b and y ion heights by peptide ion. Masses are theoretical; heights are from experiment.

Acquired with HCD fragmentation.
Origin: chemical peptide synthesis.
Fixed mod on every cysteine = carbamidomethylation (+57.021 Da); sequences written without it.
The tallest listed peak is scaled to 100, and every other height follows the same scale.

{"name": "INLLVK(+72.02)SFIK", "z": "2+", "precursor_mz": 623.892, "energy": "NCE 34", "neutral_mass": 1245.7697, "data": [[147.113, 18, "y1"], [228.134, 100, "b2"], [260.197, 6, "y2"], [341.218, 38, "b3"], [407.265, 9, "y3"], [453.787, 2, "y7^2+"], [494.297, 20, "y4"], [694.413, 36, "y5"], [793.482, 68, "y6"], [906.566, 55, "y7"], [1019.650, 32, "y8"], [1133.693, 16, "y9"]]}

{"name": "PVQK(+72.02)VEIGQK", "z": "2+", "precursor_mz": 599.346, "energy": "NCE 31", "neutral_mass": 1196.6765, "data": [[147.113, 50, "y1"], [197.128, 100, "b2"], [275.171, 9, "y2"], [325.187, 67, "b3"], [332.193, 78, "y3"], [377.211, 1, "b6^2+"], [437.256, 5, "y7^2+"], [445.277, 53, "y4"], [501.285, 36, "y8^2+"], [525.303, 40, "b4"], [574.320, 48, "y5"], [624.372, 17, "b5"], [673.388, 55, "y6"], [753.414, 22, "b6"], [866.498, 8, "b7"], [873.504, 72, "y7"], [923.520, 3, "b8"], [1001.563, 83, "y8"], [1051.578, 2, "b9"], [1100.631, 41, "y9"]]}

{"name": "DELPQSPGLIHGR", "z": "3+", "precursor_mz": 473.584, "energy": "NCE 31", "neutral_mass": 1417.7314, "data": [[175.119, 22, "y1"], [185.103, 5, "y3^2+"], [232.140, 6, "y2"], [241.645, 3, "y4^2+"], [245.077, 100, "b2"], [298.187, 1, "y5^2+"], [326.698, 1, "y6^2+"], [358.161, 4, "b3"], [369.199, 25, "y3"], [375.224, 12, "y7^2+"], [418.741, 9, "y8^2+"], [482.283, 13, "y4"], [482.770, 7, "y9^2+"], [531.296, 70, "y10^2+"], [583.272, 1, "b5"], [587.838, 11, "y11^2+"], [594.306, 1, "b11^2+"], [595.367, 2, "y5"], [652.359, 1, "y12^2+"], [652.389, 7, "y6"], [670.304, 1, "b6"], [749.442, 47, "y7"], [767.357, 1, "b7"], [836.474, 38, "y8"], [964.532, 6, "y9"]]}

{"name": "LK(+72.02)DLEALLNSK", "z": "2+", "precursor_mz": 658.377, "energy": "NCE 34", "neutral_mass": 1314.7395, "data": [[147.113, 15, "y1"], [234.145, 24, "y2"], [314.207, 43, "b2"], [348.188, 48, "y3"], [428.245, 5, "b7^2+"], [429.234, 59, "b3"], [461.272, 38, "y4"], [542.318, 3, "b4"], [574.356, 24, "y5"], [601.835, 7, "y10^2+"], [645.393, 38, "y6"], [671.361, 2, "b5"], [742.398, 10, "b6"], [774.436, 34, "y7"], [855.482, 6, "b7"], [887.520, 33, "y8"], [1002.547, 100, "y9"], [1202.663, 15, "y10"]]}